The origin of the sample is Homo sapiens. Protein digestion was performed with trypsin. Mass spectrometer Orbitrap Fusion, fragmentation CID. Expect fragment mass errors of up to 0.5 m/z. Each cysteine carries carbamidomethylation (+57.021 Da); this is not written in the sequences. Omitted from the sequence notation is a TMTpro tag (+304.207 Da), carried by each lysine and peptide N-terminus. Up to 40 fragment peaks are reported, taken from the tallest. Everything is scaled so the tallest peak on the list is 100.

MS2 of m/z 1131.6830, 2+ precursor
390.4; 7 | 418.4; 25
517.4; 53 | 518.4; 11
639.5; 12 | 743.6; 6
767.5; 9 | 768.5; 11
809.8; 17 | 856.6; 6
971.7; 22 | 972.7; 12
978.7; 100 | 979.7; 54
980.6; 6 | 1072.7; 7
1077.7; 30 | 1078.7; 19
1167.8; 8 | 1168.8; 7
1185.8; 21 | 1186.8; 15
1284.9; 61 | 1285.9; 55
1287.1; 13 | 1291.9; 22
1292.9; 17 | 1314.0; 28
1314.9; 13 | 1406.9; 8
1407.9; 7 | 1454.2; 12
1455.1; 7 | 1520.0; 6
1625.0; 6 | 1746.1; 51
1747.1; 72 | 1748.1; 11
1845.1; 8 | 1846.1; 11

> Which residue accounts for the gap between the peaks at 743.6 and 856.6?
The gap is 113.0, which matches leucine or isoleucine (L/I), residue mass 113.1.

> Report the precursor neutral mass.
Neutral mass = 2 × (m/z − 1.00728) = 2261.351 Da.

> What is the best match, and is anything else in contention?
LVPELDTIVPLESTK
How sure: 0.99
Close rivals: none in contention

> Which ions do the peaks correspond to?
- 390.4: a1
- 418.4: b1
- 517.4: b2
- 518.4: b2 M+1
- 639.5: y3
- 743.6: b4
- 768.5: y4
- 856.6: b5
- 971.7: b6
- 972.7: b6 M+1
- 978.7: y6
- 979.7: y6 M+1
- 1072.7: b7
- 1077.7: y7
- 1078.7: y7 M+1
- 1167.8: b8-18
- 1168.8: b8-18 M+1
- 1185.8: b8
- 1186.8: b8 M+1
- 1284.9: b9
- 1285.9: b9 M+1
- 1291.9: y9
- 1292.9: y9 M+1
- 1406.9: y10
- 1407.9: y10 M+1
- 1520.0: y11
- 1746.1: y13
- 1845.1: y14
- 1846.1: y14 M+1

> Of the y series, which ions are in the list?
y3, y4, y6, y7, y9, y10, y11, y13 and y14.

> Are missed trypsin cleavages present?
There are none.

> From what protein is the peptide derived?
Propionyl-CoA carboxylase beta chain, mitochondrial (PCCB, P05166), residues 298 to 312.

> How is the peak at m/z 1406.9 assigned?
At m/z 1406.9 the ion is y10, which denotes the last 10 residues (DTIVPLESTK), charge 1+.